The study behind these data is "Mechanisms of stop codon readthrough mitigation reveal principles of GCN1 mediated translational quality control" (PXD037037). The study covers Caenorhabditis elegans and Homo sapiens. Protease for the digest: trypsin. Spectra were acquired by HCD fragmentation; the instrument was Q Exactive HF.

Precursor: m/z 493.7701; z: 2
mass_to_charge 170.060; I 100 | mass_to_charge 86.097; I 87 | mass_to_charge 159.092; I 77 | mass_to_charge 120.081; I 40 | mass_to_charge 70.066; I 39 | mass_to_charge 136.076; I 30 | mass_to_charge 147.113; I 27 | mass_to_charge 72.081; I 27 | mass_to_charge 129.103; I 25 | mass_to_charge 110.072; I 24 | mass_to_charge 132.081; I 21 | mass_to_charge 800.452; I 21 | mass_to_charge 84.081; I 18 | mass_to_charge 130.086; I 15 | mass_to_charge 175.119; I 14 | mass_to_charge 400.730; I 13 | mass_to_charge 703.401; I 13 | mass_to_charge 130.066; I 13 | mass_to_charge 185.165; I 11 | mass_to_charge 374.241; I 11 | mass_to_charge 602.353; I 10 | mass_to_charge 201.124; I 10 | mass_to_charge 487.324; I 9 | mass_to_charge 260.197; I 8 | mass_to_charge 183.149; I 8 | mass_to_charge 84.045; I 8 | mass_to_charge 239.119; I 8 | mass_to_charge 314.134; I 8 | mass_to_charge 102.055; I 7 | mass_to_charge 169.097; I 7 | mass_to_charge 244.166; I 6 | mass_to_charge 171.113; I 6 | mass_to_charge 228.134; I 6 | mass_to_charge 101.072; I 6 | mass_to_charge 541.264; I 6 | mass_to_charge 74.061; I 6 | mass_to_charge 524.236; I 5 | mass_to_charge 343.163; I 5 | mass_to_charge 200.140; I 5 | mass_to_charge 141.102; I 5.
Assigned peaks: y1 +K = 147.11, y2 +L = 260.20, y3 +N = 374.24, y4 +L = 487.32, y4++ = 244.17, y5 +D = 602.35, y6 +T = 703.40, y7 +P = 800.45, y7++ = 400.73, y1-H2O = 129.10, y1-NH3 = 130.09, int LN-CO = 200.14, int LN = 228.13, int PTD = 314.13, int DLN = 343.16, int PTDLN = 541.26, imm P = 70.07, imm T = 74.06, imm K-NH3 = 84.08, imm L/I = 86.10, imm W = 159.09
Leading candidate: WPTDLNLK (secure, 99%)
Precursor mass error: +2.4 ppm
Intensity explained: 54%
Bonds covered: 7 of 7
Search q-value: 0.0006
Source protein: ASC-1 (trip-4, G5EDK1)
Location: 307-314
Protein's organism: Caenorhabditis elegans
Observed mass: 985.526 Da
Order not shown by the fragments: none